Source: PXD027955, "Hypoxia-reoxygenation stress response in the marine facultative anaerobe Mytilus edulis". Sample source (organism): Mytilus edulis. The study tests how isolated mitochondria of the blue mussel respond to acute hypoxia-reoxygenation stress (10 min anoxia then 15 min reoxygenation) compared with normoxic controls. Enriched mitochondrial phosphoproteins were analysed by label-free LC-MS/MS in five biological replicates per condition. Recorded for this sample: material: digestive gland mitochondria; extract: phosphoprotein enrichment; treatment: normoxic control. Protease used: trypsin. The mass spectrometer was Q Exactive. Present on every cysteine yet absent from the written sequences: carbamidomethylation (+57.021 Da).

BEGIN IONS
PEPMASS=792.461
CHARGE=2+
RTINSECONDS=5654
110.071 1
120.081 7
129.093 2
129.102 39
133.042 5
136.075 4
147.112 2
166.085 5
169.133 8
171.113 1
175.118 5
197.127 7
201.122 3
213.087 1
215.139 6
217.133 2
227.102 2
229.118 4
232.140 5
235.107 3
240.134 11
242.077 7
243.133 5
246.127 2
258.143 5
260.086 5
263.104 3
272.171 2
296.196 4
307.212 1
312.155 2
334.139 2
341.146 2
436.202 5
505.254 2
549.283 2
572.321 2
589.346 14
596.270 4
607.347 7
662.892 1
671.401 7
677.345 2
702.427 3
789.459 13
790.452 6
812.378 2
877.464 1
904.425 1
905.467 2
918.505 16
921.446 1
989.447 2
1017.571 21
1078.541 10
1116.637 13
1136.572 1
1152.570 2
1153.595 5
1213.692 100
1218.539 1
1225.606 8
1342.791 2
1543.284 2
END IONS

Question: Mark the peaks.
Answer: 175.118 y1, 589.346 y5, 702.427 y6, 789.459 y7, 918.505 y8, 1017.571 y9, 1116.637 y10, 1213.692 y11, 607.347 y11(2+), 671.401 y12(2+), 243.133 b2, 572.321 y5-NH3, 215.139 a2, 169.133 int(PV-CO), 171.113 int(GL), 197.127 int(PV), 201.122 int(SL), 229.118 int(VE), 240.134 int(EK-H2O), 258.143 int(EK), 296.196 int(PVV), 120.081 immonium F

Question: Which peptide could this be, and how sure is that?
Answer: LEKPVVESLPFGLR
P(correct): 0.99
Other contenders: none

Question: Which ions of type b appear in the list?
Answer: b2.

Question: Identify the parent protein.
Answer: Galectin domain-containing protein (MEDL_66897, A0A8S3VNS3), residues 453 to 466; the same sequence is also encoded elsewhere (other genes: 1).

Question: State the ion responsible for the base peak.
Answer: The peak at m/z 1213.692 belongs to y11, i.e. the last 11 residues (PVVESLPFGLR), charge 1+.

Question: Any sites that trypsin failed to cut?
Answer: None present.